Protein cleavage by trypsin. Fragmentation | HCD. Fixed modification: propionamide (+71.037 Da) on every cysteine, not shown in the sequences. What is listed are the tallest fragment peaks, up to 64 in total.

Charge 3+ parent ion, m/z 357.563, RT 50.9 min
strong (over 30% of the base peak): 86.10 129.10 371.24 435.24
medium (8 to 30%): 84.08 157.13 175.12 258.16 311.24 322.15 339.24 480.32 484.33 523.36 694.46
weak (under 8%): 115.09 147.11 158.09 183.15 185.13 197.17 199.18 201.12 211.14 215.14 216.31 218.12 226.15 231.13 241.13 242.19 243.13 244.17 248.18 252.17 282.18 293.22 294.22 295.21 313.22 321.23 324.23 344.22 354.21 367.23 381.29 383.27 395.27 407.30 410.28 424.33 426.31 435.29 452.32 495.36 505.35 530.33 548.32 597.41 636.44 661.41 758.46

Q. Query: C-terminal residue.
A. Arginine, written R.

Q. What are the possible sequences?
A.
* AIKPLILM(+15.99)R 0.99

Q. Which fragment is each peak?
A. {"84.08": "immonium K-NH3", "86.10": "immonium L/I", "157.13": "a2", "158.09": "y1-NH3", "175.12": "y1", "183.15": "int(PL-CO)", "185.13": "b2", "211.14": "int(PL)", "218.12": "y3^2+", "226.15": "int(KP)", "242.19": "int(IK)", "258.16": "y2-CH4SO", "295.21": "b3-H2O", "313.22": "b3", "322.15": "y2", "324.23": "int(PLI)", "339.24": "int(IKP)", "371.24": "y3-CH4SO", "410.28": "b4", "435.24": "y3", "452.32": "int(IKPL)", "484.33": "y4-CH4SO", "495.36": "a5", "505.35": "b5-H2O", "523.36": "b5", "548.32": "y4", "597.41": "y5-CH4SO", "636.44": "b6", "661.41": "y5", "694.46": "y6-CH4SO", "758.46": "y6"}

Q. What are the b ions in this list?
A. b2, b3, b4, b5 and b6.

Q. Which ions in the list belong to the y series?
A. y1, y2, y3, y4, y5 and y6.

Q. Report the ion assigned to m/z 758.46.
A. What appears at m/z 758.46 is y6, namely the last 6 residues (PLILMR), charge 1+.

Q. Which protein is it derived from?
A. RNA helicase (PANT1444_LOCUS18692, A0A6T7TRS1, Phaeocystis antarctica), residues 52 to 60; it is shared, with other genes numbering 1.